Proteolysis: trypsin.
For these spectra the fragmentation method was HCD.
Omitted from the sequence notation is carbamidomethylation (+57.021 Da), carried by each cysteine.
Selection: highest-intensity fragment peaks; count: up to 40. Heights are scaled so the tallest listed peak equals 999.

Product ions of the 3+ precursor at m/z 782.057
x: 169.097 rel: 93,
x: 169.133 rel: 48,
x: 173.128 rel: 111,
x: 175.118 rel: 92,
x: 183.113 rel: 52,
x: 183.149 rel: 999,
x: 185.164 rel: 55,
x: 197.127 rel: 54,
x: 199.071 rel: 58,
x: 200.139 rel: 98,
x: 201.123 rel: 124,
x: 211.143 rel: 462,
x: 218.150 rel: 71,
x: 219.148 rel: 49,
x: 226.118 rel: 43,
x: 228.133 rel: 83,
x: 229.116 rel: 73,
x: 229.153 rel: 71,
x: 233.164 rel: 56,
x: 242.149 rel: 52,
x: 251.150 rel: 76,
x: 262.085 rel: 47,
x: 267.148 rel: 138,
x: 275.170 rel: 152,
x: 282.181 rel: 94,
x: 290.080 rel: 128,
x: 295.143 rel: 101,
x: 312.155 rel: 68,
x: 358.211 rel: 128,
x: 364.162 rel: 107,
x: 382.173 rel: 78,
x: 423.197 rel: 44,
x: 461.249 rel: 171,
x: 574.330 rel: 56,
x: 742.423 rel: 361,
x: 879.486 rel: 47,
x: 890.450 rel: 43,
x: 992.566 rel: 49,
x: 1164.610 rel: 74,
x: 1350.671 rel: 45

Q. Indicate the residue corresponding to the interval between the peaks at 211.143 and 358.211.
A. Taking the difference yields 147.068, in agreement with phenylalanine (F), residue mass 147.068.

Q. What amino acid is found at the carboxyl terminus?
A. It is lysine (K).

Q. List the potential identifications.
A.
  PIFFSLCEWGDLHPALWGAK: firm, 99%

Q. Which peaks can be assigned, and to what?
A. y2+ 218.150; y3+ 275.170; y4+ 461.249; y5+ 574.330; y7+ 742.423; y8+ 879.486; y9+ 992.566; y11+ 1164.610; b2+ 211.143; b3+ 358.211; y2-H2O+ 200.139; y2-NH3+ 201.123; a2+ 183.149; internal PA 169.097; internal DL 229.116; internal LH 251.150; internal CE-CO 262.085; internal FF-CO 267.148; internal PAL 282.181; internal CE 290.080; internal FF 295.143; internal FFS-H2O 364.162; internal FFS 382.173; internal GDLH 423.197

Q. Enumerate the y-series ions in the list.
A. y2, y3, y4, y5, y7, y8, y9 and y11.

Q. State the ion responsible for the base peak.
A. You are looking at a2+ at m/z 183.149, which corresponds to the first 2 residues (PI), charge 1+, minus CO.

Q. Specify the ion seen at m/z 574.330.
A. At m/z 574.330: y5+, corresponding to the last 5 residues (LWGAK), charge 1+.

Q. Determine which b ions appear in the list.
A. b2 and b3.